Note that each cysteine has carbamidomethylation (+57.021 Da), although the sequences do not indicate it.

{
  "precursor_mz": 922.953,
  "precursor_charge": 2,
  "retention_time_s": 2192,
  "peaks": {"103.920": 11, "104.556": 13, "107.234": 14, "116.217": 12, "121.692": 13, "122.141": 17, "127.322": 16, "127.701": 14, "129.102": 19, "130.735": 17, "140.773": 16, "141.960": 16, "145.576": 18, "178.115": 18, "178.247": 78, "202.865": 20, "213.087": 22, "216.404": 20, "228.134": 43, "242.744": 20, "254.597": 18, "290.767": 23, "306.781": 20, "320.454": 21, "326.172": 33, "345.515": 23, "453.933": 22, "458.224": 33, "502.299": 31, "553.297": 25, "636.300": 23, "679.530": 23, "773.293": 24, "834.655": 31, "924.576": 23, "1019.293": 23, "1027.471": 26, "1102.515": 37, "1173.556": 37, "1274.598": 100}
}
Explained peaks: 502.299 [y5] | 1102.515 [y10] | 1173.556 [y11] | 1274.598 [y12] | 458.224 [b4] | 129.102 [y1-H2O] | 213.087 [b2-H2O] | 326.172 [b3-H2O] | 553.297 [b5-H2O]
Rank 1: ETINITACTMAHNLGAK 90%
PTMs: only the fixed ones | Formula: C76H129N23O26S2 | Theoretical neutral mass: 1843.8921 Da | Matched intensity: 33% | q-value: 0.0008 | Neutral mass: 1843.891 Da | Residues the ladder does not order: E1-N4, C8-H12, N13-K17

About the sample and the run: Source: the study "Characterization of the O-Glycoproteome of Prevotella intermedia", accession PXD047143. Organism(s): Prevotella intermedia ATCC 25611 = DSM 20706. Sample details: strain: ATCC 25611. Proteolysis was carried out with trypsin. Source instrument: Orbitrap Fusion Lumos.